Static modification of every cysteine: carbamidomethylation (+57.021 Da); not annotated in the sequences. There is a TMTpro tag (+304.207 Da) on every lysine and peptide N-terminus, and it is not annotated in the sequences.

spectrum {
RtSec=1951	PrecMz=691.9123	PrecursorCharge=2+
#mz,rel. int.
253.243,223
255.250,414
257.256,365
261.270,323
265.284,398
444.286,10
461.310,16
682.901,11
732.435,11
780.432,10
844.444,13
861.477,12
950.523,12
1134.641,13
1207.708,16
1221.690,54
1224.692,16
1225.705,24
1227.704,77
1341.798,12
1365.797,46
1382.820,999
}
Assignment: RAAEEAK - 90%
Backbone bonds with an ion: 4 of 6
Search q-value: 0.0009
Peak identities:
461.310 b1
682.901 precursor-18^2
732.435 b4
780.432 y4
844.444 b5-17
861.477 b5
1382.820 precursor

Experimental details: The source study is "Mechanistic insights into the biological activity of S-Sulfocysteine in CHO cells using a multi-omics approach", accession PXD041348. The origin of the sample is Cricetulus griseus. Experimental condition: run type: fraction series; strain: CHO-K1 GS; material: cells; extract: tryptic peptides, high pH reversed-phase fraction; fraction: fraction 2. The peptides come from proteins digested with trypsin. The measurements were made on timsTOF Pro.